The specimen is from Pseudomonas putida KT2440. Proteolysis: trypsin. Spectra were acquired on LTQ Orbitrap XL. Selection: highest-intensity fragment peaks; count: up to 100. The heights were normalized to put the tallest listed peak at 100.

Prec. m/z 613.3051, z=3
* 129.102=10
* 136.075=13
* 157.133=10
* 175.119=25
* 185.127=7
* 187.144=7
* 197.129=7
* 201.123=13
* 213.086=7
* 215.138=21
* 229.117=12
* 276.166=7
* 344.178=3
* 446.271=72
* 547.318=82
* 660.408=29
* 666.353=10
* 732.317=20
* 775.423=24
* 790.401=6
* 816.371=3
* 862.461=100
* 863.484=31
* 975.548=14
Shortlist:
* ITEVEC(cam)MISDLTGITR 99%
Mods: carbamidomethylation on C6
Chemical formula: C76H132N20O28S2
Theoretical neutral mass: 1836.8961 Da
Precursor error: -1.4 ppm
Explained intensity: 82%
Bonds covered: 11 of 15
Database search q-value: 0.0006
Protein: Glutamylpolyamine synthetase (spuB, Q88CJ7)
Protein positions: 17-32
Order not shown by the fragments: I1-T2, V4-C6, G13-I14
Assigned peaks: 175.119 -> y1 | 276.166 -> y2 | 446.271 -> y4 | 547.318 -> y5 | 660.408 -> y6 | 775.423 -> y7 | 862.461 -> y8 | 975.548 -> y9 | 215.138 -> b2 | 344.178 -> b3 | 732.317 -> b6 | 197.129 -> b2-H2O | 187.144 -> a2 | 201.123 -> int(IS) | 229.117 -> int(EV)